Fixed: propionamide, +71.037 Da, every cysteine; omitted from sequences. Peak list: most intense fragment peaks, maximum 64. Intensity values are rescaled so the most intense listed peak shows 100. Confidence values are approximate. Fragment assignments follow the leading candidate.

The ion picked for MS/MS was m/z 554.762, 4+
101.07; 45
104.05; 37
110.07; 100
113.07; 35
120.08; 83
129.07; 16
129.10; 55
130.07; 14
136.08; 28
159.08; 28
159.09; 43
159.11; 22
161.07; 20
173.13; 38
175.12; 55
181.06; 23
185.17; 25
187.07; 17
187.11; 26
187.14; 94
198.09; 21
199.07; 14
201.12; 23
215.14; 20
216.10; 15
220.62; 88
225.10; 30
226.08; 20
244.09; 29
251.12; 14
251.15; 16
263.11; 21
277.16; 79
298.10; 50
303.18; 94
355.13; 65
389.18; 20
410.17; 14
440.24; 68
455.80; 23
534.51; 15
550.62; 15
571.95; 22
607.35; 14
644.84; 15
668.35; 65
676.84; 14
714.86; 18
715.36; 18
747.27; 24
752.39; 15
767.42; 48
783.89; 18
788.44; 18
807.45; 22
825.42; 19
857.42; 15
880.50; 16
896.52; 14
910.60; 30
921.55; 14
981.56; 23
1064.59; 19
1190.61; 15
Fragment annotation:
  101.07 a1+
  104.05 imm(M)
  110.07 imm(H)
  120.08 imm(F)
  129.07 internal AG
  159.08 internal DA-CO
  159.11 internal VS-CO
  175.12 y1+
  187.07 internal DA
  187.11 internal VS
  187.14 internal TI-CO
  215.14 internal TI
  216.10 a2+
  220.62 y4++
  225.10 internal SH
  226.08 b2-H2O+
  244.09 b2+
  251.15 internal LH
  263.11 internal FD
  277.16 y5++
  298.10 b3-NH3+
  303.18 y3+
  355.13 b4-NH3+
  440.24 y4+
  571.95 y15+++
  644.84 y12-CH4SO++
  668.35 y6+
  676.84 y12++
  747.27 b7-H2O+
  767.42 y7+
  783.89 y14++
  825.42 y15-CH4SO++
  857.42 y15++
  880.50 y8+
  981.56 y9+
  1064.59 y10-CH4SO+
Peptide matches:
1. QDAGMFDVSHM[+15.9949]TIVDLHGAR	0.99
Mods: oxidation on M11; Formula: C93H146N28O31S2; Calculated monoisotopic mass: 2215.0150 Da; Backbone bonds with an ion: 12 of 19; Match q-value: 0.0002; Stretches of unproven order: Q1-D2, A3-M5, D7-V8, S9-M11, G18-A19

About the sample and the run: The enzyme used for digestion was trypsin. Acquired on Q Exactive.